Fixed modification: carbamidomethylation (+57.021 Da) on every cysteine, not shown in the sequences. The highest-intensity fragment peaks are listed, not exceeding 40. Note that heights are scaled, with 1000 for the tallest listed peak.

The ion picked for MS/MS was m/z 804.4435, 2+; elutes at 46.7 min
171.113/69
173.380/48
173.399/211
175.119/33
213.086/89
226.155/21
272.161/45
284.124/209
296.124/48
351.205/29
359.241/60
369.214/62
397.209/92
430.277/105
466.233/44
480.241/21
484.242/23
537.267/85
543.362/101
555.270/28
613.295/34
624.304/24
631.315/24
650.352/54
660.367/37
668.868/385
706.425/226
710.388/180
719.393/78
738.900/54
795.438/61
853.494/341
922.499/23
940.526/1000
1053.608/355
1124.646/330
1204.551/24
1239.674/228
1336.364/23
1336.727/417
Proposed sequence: LGTPDALSFYIAALR (prob. 99%)
PTMs: none
Calculated mass: 1606.8719 Da
Error: +0.3 ppm
Matched intensity: 89%
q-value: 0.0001
Species: Ferrimicrobium acidiphilum
Neutral mass: 1606.872 Da
Order taken from the database: L1-G2, A13-L14
Annotation:
171.113/69 [b2]
173.380/48 [none]
173.399/211 [none]
175.119/33 [y1]
213.086/89 [internal-PD]
226.155/21 [none]
272.161/45 [b3]
284.124/209 [internal-PDA]
296.124/48 [none]
351.205/29 [b4-H2O]
359.241/60 [y3]
369.214/62 [b4]
397.209/92 [internal-PDAL]
430.277/105 [y4]
466.233/44 [b5-H2O]
480.241/21 [none]
484.242/23 [b5]
537.267/85 [b6-H2O]
543.362/101 [y5]
555.270/28 [none]
613.295/34 [none]
624.304/24 [none]
631.315/24 [none]
650.352/54 [b7-H2O]
660.367/37 [none]
668.868/385 [y12++]
706.425/226 [y6]
710.388/180 [y13-H2O++]
719.393/78 [y13++]
738.900/54 [y14-H2O++]
795.438/61 [parent-H2O++]
853.494/341 [y7]
922.499/23 [none]
940.526/1000 [y8]
1053.608/355 [y9]
1124.646/330 [y10]
1204.551/24 [none]
1239.674/228 [y11]
1336.364/23 [none]
1336.727/417 [y12]

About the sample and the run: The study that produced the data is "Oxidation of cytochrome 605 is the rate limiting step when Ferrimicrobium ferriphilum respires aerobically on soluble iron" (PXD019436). Organism: Ferrimicrobium acidiphilum DSM 19497. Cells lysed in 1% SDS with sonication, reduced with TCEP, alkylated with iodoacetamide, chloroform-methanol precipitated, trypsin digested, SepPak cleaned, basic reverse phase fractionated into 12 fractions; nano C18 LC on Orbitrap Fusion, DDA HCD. The sample: run type: fraction series; strain: DSM 19497; material: cells; fraction: basic reverse phase fraction 05. The digestion used trypsin. These are HCD spectra acquired on Orbitrap Fusion.